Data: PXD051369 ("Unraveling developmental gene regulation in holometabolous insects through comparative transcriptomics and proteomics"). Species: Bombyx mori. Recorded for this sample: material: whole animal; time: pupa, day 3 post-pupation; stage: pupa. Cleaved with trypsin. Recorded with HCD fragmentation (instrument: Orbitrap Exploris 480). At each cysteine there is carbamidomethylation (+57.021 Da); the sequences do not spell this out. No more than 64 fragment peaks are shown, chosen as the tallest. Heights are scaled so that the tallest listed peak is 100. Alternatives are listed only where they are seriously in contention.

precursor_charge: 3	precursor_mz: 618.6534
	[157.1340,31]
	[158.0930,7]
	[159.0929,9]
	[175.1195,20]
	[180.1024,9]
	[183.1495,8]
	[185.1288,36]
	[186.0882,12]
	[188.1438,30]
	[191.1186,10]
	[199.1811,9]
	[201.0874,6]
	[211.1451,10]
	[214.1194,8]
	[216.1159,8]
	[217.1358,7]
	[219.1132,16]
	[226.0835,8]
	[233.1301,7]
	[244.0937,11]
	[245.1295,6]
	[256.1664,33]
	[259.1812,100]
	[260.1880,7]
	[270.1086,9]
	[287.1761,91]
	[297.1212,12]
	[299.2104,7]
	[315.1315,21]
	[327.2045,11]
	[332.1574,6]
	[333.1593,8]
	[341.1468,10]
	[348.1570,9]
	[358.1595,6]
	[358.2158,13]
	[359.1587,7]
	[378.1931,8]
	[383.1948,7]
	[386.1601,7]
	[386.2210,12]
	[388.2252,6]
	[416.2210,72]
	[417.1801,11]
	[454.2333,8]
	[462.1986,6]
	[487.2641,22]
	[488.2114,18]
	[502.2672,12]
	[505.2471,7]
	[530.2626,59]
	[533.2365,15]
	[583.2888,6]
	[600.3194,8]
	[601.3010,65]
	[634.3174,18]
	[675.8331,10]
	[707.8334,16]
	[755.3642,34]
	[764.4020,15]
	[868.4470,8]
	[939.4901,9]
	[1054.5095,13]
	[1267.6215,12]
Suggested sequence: LAAAIM[Oxidation]GGVDAIHMAPGSR
ID confidence: firm, 99%
Not ruled out: n/a
Formula: C78H132N24O24S2 | Calculated monoisotopic mass: 1852.9288 Da | Mass error: +5.2 ppm | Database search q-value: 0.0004 | Organism: Bombyx mori | Neutral mass: 1852.938 Da | Residues whose order the peaks leave open: L1-A2, G7-V9, H13-M14, P16-S18
Peak identities: y4 416.2210; b2 185.1288; y7 755.3642; b3 256.1664; a2 157.1340; y5 487.2641; y1 175.1195; y13++ 634.3174; y14++ 707.8334; y10 1054.5095; y13 1267.6215; b4 327.2045; y14-CH4SO++ 675.8331; y9 939.4901; y8 868.4470; internal-AAA 214.1194; y1-NH3 158.0930; a4 299.2104